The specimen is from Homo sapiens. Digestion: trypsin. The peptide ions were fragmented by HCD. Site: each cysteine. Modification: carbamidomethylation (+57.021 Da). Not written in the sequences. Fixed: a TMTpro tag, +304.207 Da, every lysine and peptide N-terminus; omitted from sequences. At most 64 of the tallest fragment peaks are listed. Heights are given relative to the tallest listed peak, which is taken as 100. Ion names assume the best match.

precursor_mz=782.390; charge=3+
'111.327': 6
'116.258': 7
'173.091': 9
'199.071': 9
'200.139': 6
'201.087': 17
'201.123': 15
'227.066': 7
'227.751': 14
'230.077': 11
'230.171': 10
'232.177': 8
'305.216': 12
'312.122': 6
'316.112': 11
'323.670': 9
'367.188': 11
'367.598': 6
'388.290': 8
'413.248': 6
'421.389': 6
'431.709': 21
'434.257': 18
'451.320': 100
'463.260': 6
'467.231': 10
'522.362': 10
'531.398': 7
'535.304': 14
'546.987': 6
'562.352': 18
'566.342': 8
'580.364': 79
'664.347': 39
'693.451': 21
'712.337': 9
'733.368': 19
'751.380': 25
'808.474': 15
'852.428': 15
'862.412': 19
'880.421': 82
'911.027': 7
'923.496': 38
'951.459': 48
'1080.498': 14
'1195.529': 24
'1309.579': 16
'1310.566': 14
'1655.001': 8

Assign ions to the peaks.
451.320 y1, 580.364 y2, 693.451 y3, 808.474 y4, 923.496 y5, 733.368 y10 2+, 434.257 b1, 535.304 b2, 664.347 b3, 751.380 b4, 880.421 b5, 951.459 b6, 1080.498 b7, 1195.529 b8, 1309.579 b9, 562.352 y2-H2O, 862.412 b5-H2O, 852.428 a5, 173.091 int. EA-CO, 201.087 int. EA, 230.077 int. DN, 316.112 int. AED, 305.216 cleaved tag

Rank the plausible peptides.
ETESEAEDNLDDLEK (secure, 99%)

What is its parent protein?
Serine/arginine repetitive matrix protein 1 (SRRM1, Q8IYB3), residues 871 to 885.